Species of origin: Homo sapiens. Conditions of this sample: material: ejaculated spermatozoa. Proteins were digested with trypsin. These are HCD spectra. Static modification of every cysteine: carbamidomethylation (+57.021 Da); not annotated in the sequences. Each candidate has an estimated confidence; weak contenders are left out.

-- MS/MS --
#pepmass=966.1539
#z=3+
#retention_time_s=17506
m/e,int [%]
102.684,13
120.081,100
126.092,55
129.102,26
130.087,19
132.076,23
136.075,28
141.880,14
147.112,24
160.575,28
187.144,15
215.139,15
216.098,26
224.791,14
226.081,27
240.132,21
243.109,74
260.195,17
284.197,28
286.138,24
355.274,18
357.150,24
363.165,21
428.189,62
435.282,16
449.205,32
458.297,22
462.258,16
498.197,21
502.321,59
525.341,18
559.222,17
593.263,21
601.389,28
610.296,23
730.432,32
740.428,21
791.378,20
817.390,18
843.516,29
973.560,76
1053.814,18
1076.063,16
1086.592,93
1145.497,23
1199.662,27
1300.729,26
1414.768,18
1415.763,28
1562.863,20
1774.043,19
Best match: NQNASLYK[Acetyl]DCVFNTLNELEVELLK
Confidence in the match: 99%
Modifications: acetylation on K8 | Chemical formula: C127H202N32O43S | Calculated mass: 2895.4324 Da | Error: +2.6 ppm | Matched intensity: 62% | Bond coverage: 13 of 23 | Taxon: Homo sapiens | Order not fixed by the main ion series: N1-Q2, S5-F12, T14-L15, N16-E17
Peak assignments: 147.11 = y1, 260.20 = y2, 187.14 = y3++, 502.32 = y4, 601.39 = y5, 730.43 = y6, 843.52 = y7, 1086.59 = y9, 1300.73 = y11, 1414.77 = y12, 243.11 = b2, 357.15 = b3, 428.19 = b4, 129.10 = y1-H2O, 130.09 = y1-NH3, 226.08 = b2-NH3, 498.20 = b5-NH3, 610.30 = b6-H2O, 215.14 = int(TL), 216.10 = int(NT), 286.14 = int(K[Acetyl]D), 363.17 = int(FNT), 120.08 = Imm-F, 126.09 = Imm-K(ac)-NH3, 136.08 = Imm-Y, 1415.76 = y12 iso1